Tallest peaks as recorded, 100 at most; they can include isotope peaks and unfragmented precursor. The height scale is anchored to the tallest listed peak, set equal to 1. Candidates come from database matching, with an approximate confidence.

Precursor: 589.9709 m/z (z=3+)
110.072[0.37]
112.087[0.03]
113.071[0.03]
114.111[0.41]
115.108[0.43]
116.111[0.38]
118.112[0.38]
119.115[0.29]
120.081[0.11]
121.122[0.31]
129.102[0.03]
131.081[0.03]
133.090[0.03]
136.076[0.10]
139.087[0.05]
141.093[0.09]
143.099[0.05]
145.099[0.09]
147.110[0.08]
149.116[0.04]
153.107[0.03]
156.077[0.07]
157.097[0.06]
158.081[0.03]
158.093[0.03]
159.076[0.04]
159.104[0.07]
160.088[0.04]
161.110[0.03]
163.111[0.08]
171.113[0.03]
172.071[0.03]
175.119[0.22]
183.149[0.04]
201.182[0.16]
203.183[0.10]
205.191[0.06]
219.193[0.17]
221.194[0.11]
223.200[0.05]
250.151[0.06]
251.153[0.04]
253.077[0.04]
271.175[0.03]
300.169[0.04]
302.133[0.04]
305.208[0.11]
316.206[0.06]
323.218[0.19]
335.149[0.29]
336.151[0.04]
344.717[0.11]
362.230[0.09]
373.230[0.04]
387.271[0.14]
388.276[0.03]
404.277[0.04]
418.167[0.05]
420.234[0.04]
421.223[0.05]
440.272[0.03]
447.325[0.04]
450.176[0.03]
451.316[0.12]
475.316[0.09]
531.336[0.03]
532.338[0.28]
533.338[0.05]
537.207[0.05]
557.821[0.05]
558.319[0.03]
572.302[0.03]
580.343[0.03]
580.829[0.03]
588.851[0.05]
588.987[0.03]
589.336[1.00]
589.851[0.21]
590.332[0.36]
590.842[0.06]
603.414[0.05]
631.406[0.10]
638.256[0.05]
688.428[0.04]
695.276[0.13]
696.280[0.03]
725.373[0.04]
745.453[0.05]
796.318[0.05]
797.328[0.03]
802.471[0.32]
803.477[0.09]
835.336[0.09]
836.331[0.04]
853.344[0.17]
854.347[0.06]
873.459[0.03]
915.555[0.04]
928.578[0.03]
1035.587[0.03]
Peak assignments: 112.09 is imm R-NH3 | 114.11 is reporter | 115.11 is reporter | 116.11 is reporter | 118.11 is reporter | 119.12 is reporter | 121.12 is reporter | 158.09 is y1-NH3 | 172.07 is int. GGG | 175.12 is y1 | 335.15 is y2 | 336.15 is y2 iso1 | 362.23 is b1 | 418.17 is y8-H2O²⁺ | 447.33 is a2 | 450.18 is y3 | 475.32 is b2 | 532.34 is b3 | 533.34 is b3 iso1 | 537.21 is y4 | 603.41 is a4 | 631.41 is b4 | 638.26 is y5 | 688.43 is b5 | 695.28 is y6 | 696.28 is y6 iso1 | 745.45 is b6 | 796.32 is y7 | 797.33 is y7 iso1 | 802.47 is b7 | 803.48 is b7 iso1 | 835.34 is y8-H2O | 853.34 is y8 | 854.35 is y8 iso1 | 915.56 is b8
Candidates:
1) [iTRAQ8plex]-GLGVGGGLGTGTSDC[Carbamidomethyl]R	99%
Formula: C64[13C]7H122N23[15N]O26S; Calculated monoisotopic mass: 1766.8888 Da; Error: +1.2 ppm; Precursor neutral mass: 1766.891 Da; Specificity: one end was not made by the enzyme; Residues whose order the peaks leave open: none

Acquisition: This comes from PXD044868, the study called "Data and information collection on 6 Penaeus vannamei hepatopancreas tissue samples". Sample source (organism): Penaeus vannamei. Recorded for this sample: material: hepatopancreas; treatment: white spot syndrome virus infection; time: 12 h post infection. The proteins underwent trypsin digestion. Instrument for these spectra: Q Exactive HF.